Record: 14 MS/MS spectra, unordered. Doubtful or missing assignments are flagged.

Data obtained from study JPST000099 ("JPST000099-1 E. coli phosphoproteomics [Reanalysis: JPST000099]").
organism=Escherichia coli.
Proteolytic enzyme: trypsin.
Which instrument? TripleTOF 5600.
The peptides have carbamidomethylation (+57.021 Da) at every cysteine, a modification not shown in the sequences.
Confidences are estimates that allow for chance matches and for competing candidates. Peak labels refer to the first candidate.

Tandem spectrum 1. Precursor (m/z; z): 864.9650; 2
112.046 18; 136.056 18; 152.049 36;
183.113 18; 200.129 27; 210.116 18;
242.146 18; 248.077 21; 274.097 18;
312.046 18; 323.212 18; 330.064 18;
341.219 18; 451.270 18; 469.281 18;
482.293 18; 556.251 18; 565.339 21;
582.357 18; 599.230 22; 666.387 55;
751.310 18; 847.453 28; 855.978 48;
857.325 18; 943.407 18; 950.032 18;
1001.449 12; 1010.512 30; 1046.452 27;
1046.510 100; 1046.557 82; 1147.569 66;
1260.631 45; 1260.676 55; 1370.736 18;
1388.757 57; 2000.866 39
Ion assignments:
323.212	b3-18
341.219	b3
451.270	b4-18
469.281	b4
565.339	b5-17
582.357	b5
599.230	internal PQEDE
666.387	b6-17
1046.510	y9
1147.569	y10
1260.631	y11
Peptide matches:
1. QVIQLTPQEDESTLK - good
Calculated mass: 1727.8941 Da | Cleavages seen: 4 of 14 | Neutral mass: 1727.915 Da | Stretches of unproven order: Q1-I3, P7-K15

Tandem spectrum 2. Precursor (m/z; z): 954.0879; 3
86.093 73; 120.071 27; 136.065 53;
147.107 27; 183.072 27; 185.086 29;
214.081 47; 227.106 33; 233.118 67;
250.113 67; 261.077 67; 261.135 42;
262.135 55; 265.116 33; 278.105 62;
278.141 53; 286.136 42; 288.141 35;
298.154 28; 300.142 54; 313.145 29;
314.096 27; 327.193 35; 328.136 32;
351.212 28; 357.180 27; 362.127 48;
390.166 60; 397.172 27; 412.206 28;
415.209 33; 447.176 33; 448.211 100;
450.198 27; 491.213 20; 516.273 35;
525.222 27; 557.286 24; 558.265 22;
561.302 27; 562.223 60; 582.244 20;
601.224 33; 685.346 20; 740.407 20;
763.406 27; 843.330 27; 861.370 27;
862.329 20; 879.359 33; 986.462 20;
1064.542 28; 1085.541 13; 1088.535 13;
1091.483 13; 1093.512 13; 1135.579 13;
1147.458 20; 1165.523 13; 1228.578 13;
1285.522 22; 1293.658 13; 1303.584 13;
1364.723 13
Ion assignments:
262.135	y2
448.211	y3
561.302	y4
763.406	y6
1285.522	b11-18
Peptide matches:
1. NYTPYEGDESFLAGATEAT(ph)TTLWDK - speculative
2. NY(ph)TPYEGDESFLAGATEATTTLWDK - speculative
3. NYTPYEGDESFLAGAT(ph)EATTTLWDK - speculative
4. NYTPY(ph)EGDESFLAGATEATTTLWDK - speculative
Neutral mass: 2859.242 Da

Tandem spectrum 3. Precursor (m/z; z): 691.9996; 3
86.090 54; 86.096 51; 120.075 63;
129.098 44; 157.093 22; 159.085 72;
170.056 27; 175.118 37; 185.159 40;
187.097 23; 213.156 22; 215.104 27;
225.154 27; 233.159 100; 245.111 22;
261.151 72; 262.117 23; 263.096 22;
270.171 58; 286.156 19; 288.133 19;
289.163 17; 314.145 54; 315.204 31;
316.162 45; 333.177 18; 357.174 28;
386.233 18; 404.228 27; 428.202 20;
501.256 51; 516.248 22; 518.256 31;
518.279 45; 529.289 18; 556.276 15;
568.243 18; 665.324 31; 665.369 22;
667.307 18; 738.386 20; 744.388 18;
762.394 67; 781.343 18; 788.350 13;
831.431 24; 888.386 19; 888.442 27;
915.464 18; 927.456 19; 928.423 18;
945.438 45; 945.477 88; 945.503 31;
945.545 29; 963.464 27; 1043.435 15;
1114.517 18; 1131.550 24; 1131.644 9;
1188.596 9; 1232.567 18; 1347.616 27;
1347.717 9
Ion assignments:
86.096	imm(L/I)
175.118	y1
316.162	y3-17
333.177	y6^2
404.228	y4
518.279	y5
665.324	y6
744.388	y7-18
762.394	y7
831.431	y8-98
888.442	y9-98
945.438	y10-98
1043.435	y10
1131.550	y11-98
1232.567	y12-98
1347.616	y13-98
Peptide matches:
1. GVLFLVDTWGGS(ph)PFNAASR - good
Calculated mass: 2072.9721 Da | Cleavages seen: 6 of 18 | Neutral mass: 2072.977 Da | Stretches of unproven order: G1-W9, G10-S12, A16-S18

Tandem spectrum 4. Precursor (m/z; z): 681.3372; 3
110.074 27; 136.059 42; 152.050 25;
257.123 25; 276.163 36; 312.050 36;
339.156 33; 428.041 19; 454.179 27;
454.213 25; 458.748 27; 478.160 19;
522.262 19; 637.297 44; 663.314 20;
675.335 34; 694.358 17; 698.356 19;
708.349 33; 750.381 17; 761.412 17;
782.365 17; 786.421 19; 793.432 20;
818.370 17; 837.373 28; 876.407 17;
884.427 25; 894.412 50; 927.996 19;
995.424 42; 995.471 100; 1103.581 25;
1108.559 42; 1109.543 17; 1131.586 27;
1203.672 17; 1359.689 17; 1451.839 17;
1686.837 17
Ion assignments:
110.074	imm(H)
257.123	b2
276.163	y2
637.297	y5
675.335	precursor-18^3
694.358	b13-18^2
837.373	y7
884.427	y16-18^2
894.412	y8
1131.586	b10-17
1686.837	y15
Peptide matches:
1. QQVDVINHLTGEAMTETR - good
Calculated mass: 2040.9899 Da | Cleavages seen: 6 of 17 | Neutral mass: 2040.990 Da | Stretches of unproven order: D4-T10, E12-A13, M14-E16, T17-R18

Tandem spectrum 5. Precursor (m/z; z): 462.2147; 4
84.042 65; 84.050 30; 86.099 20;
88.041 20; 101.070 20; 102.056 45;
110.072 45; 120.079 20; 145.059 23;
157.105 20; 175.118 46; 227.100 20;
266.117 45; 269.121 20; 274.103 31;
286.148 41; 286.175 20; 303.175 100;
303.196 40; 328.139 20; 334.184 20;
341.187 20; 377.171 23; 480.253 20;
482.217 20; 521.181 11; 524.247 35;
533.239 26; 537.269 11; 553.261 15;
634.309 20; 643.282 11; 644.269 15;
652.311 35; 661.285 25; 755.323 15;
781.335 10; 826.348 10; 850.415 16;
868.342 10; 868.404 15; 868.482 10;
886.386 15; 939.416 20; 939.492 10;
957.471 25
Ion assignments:
88.041	a1
101.070	imm(Q)
102.056	imm(E)
110.072	imm(H)
120.079	imm(F)
145.059	a2
175.118	y1
274.103	b3
286.148	y2-17
303.175	y2
480.253	internal TIHQ
524.247	b5
533.239	y4
643.282	y5-18
644.269	y5-17
652.311	b6
661.285	y5
868.404	b8-18
939.416	b9-18
Peptide matches:
1. DGTIHQFSAVEQDDQR - good
Calculated mass: 1844.8289 Da | Cleavages seen: 7 of 15 | Neutral mass: 1844.830 Da | Stretches of unproven order: D1-T3, I4-H5, F7-E11

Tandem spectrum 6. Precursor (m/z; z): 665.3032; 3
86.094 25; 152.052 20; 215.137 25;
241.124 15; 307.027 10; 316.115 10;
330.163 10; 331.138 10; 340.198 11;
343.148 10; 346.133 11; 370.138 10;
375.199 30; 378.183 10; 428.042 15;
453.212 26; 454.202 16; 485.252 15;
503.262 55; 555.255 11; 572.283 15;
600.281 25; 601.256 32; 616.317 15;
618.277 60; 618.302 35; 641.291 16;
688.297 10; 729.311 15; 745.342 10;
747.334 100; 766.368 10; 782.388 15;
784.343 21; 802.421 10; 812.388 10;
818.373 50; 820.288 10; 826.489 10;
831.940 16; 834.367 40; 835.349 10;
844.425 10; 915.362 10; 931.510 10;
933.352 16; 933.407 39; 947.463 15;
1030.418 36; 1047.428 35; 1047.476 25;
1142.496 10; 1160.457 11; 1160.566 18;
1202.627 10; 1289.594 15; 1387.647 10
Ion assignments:
86.094	imm(L/I)
215.137	a2
316.115	internal DAE
375.199	y3
453.212	b5-18
454.202	b5-17
485.252	y4-18
503.262	y4
600.281	b6-18
601.256	b6-17
618.277	b6
688.297	b7-17
729.311	y6-18
747.334	y6
818.373	y7
834.367	b8
915.362	y8-18
933.407	y8
947.463	b9
1030.418	y9-17
1047.428	y9
1142.496	y10-18
1289.594	y11
Peptide matches:
1. EIGNGFSELNDAEDQAER - good
Calculated mass: 1992.8661 Da | Cleavages seen: 9 of 17 | Neutral mass: 1992.888 Da | Stretches of unproven order: E1-F6, E13-D14, A16-R18

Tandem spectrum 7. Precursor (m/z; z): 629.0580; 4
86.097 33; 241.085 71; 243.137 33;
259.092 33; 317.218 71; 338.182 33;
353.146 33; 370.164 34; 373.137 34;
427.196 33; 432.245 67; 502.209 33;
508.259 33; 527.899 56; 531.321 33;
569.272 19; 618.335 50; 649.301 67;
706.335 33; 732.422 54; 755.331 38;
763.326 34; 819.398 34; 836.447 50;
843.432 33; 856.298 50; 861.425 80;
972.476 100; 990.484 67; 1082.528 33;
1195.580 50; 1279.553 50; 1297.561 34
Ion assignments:
86.097	imm(L/I)
259.092	internal EE
317.218	y3
373.137	internal EEN
432.245	y4
531.321	y5
618.335	y6
819.398	b7-17
843.432	y8-18
861.425	y8
972.476	y9-18
990.484	y9
1279.553	b10-18
1297.561	b10
Peptide matches:
1. NTLLHEQWCDLLEENSVDAVK - good
Calculated mass: 2512.1904 Da | Cleavages seen: 7 of 20 | Neutral mass: 2512.203 Da | Stretches of unproven order: N1-D10, E14-N15, A19-K21

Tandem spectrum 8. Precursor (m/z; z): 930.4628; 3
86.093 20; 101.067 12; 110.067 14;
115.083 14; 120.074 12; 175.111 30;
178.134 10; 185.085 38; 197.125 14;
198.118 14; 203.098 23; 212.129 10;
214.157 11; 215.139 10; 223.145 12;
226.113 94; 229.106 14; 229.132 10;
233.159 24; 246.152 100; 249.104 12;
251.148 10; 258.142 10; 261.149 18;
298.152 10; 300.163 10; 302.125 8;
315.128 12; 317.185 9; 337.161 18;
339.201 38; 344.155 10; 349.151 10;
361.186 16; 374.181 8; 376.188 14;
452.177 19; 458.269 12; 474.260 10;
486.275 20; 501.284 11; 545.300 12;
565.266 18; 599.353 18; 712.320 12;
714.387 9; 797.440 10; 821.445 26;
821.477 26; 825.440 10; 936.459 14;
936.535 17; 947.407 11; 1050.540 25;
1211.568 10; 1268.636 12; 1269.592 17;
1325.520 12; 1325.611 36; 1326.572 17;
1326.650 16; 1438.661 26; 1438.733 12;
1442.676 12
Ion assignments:
86.093	imm(L/I)
175.111	a2
203.098	b2
229.132	y2-17
246.152	y2
315.128	internal DAQ
337.161	internal AQH
339.201	internal PQI
344.155	y3-17
361.186	y3
474.260	y4
545.300	y5
599.353	internal PQIFI
821.445	y7
936.459	y8
1438.661	y13
Peptide matches:
1. TTVPQIFIDAQHIGGCDDLYALDAR - good
Calculated mass: 2788.3490 Da | Cleavages seen: 8 of 24 | Neutral mass: 2788.367 Da | Stretches of unproven order: V3-H12, I13-D17, L19-Y20, A24-R25

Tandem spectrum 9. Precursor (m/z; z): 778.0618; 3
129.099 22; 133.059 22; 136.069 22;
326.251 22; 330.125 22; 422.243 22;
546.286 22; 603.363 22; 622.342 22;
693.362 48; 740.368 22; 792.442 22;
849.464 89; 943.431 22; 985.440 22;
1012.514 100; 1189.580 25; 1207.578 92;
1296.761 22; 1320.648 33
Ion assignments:
422.243	y4
603.363	b6
693.362	y7
792.442	y8
849.464	y9
1012.514	y10
1189.580	b12-18
1207.578	b12
1320.648	b13
Peptide matches:
1. YGILGVEM(ox)EAAGIYGVAAEFGAK - tentative
Neutral mass: 2331.164 Da

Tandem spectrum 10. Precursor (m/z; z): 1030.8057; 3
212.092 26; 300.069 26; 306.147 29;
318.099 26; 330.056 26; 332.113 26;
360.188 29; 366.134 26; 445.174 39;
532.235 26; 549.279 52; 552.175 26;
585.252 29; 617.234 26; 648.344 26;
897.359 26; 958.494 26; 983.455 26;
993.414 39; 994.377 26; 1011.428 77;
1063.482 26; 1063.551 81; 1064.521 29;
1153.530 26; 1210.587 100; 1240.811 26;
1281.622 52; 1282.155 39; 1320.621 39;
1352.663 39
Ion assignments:
306.147	internal AFS
332.113	internal TDD
360.188	y7^2
532.235	y5-17
549.279	y5
552.175	b5
648.344	y6
897.359	b8
983.455	y19-17^2
994.377	b9-17
1210.587	y11
1281.622	y12
1320.621	b12
1352.663	y13
Peptide matches:
1. MGTM(ox)DPTFNPVITDDSAAFSEQAVAAMEK - tentative
2. M(ox)GTMDPTFNPVITDDSAAFSEQAVAAMEK - speculative
Neutral mass: 3089.395 Da

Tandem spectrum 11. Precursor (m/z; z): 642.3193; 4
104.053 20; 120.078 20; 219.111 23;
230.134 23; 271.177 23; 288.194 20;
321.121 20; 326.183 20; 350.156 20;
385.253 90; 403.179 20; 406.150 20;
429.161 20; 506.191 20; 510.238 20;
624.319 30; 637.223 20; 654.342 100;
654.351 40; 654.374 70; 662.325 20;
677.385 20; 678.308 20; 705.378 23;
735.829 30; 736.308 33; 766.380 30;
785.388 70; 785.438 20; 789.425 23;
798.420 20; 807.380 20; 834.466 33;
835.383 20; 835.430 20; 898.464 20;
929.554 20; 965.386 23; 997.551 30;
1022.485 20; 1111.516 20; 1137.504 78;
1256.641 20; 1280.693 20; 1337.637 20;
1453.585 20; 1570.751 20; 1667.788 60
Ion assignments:
104.053	imm(M)
271.177	y2-17
385.253	y3
654.351	y6
662.325	internal PHINAE
678.308	b13^2
705.378	b7
735.829	b14^2
766.380	y21^3
785.388	y7
898.464	y8
997.551	y9
1022.485	b10
1137.504	b11
1453.585	b14-17
Peptide matches:
1. ATPHINAEMGDFADVVLMPGDPLR - good
Calculated mass: 2565.2356 Da | Cleavages seen: 11 of 23 | Neutral mass: 2565.248 Da | Stretches of unproven order: A1-P3, H4-A7, E8-G10, F12-A13, P19-D21, P22-R24

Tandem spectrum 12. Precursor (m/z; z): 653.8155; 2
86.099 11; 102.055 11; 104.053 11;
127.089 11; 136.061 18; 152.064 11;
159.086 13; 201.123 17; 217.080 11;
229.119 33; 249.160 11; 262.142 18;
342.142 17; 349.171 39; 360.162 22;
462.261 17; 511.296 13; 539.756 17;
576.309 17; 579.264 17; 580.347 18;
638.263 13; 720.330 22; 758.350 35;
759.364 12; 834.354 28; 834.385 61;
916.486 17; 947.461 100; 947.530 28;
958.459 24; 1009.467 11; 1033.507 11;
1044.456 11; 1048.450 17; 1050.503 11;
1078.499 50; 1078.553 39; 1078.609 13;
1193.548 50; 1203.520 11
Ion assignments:
102.055	imm(E)
104.053	imm(M)
201.123	a2
229.119	b2
262.142	y2
342.142	b3-18
349.171	y3
360.162	b3
462.261	y4
539.756	y9^2
720.330	y6
834.385	y7
947.461	y8
958.459	b8
1078.499	y9
1193.548	y10
Peptide matches:
1. LDMLNEELSDK - firm
Calculated mass: 1305.6122 Da | Cleavages seen: 8 of 10 | Neutral mass: 1305.616 Da | Stretches of unproven order: D10-K11

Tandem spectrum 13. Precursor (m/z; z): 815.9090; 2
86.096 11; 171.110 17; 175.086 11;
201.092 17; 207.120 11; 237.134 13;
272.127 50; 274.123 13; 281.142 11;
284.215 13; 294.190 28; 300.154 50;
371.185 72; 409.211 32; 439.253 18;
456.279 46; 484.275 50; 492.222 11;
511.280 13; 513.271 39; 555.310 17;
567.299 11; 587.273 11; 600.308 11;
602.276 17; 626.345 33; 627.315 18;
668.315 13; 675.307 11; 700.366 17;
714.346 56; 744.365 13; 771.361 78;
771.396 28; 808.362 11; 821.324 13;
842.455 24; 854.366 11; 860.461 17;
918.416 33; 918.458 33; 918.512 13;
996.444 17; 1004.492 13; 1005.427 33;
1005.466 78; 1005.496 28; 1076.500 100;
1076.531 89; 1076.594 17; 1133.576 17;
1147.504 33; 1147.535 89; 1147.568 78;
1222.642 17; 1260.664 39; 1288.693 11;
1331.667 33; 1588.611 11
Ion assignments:
86.096	imm(L/I)
171.110	b2
300.154	b3
409.211	y3
456.279	a5
484.275	b5
555.310	b6
626.345	b7
627.315	y5
714.346	y6
771.361	y7
842.455	b9-18
860.461	b9
1004.492	b11
1005.466	y9
1076.500	y10
1133.576	b12-18
1147.535	y11
1331.667	y13
Peptide matches:
1. VAEAIAASFGSFADFK - firm
Calculated mass: 1629.8039 Da | Cleavages seen: 9 of 15 | Neutral mass: 1629.803 Da | Stretches of unproven order: V1-A2, A4-I5, S8-F9, F12-A13, D14-K16

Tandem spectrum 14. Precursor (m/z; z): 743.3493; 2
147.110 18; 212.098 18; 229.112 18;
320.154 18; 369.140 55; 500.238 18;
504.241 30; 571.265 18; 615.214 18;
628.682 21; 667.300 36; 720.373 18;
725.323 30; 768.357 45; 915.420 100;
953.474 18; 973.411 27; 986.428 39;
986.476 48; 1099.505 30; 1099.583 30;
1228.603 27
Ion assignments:
147.110	y1
369.140	b4-18
500.238	b5
504.241	y4
571.265	b6
667.300	y5
768.357	y6
915.420	y7
986.476	y8
1228.603	y10
Peptide matches:
1. EGAELAFTYQNDK - firm
Calculated mass: 1484.6783 Da | Cleavages seen: 7 of 12 | Neutral mass: 1484.684 Da | Stretches of unproven order: E1-A3, E4-L5, Q10-D12